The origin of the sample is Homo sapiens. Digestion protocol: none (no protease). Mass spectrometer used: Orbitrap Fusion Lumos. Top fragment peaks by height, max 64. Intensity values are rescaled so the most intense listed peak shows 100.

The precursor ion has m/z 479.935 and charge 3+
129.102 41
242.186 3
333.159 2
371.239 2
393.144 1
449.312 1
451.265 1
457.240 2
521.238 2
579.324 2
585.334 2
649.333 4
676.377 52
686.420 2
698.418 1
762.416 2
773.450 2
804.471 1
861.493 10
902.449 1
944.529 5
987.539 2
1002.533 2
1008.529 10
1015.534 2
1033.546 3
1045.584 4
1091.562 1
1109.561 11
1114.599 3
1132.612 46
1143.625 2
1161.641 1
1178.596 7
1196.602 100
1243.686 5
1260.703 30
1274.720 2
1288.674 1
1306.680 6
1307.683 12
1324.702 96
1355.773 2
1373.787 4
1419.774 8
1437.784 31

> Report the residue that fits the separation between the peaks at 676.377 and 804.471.
The spacing comes out at 128.094. That corresponds to lysine (K), residue mass 128.095.

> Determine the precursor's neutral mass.
Applying (m/z − 1.00728) × 3 yields 1436.783 Da.

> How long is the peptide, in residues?
It has 12 residues.

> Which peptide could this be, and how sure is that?
1. IKSTM(ox)GKPQRLY: 0.99

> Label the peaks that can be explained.
242.186: b2
333.159: internal M(ox)GK
393.144: internal STM(ox)G
451.265: y3
579.324: y4
676.377: y5
698.418: b7-CH4SO
762.416: b7
804.471: y6
861.493: y7
944.529: y8-CH4SO
1008.529: y8
1045.584: y9-CH4SO
1091.562: y9-H2O
1132.612: y10-CH4SO
1143.625: b10
1178.596: y10-H2O
1196.602: y10
1260.703: y11-CH4SO
1306.680: y11-H2O
1307.683: y11-NH3
1324.702: y11
1437.784: p

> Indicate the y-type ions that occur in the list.
y3, y4, y5, y6, y7, y8, y10 and y11.

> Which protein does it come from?
Large ribosomal subunit protein uL1 (RPL10A, P62906), residues 206 to 217.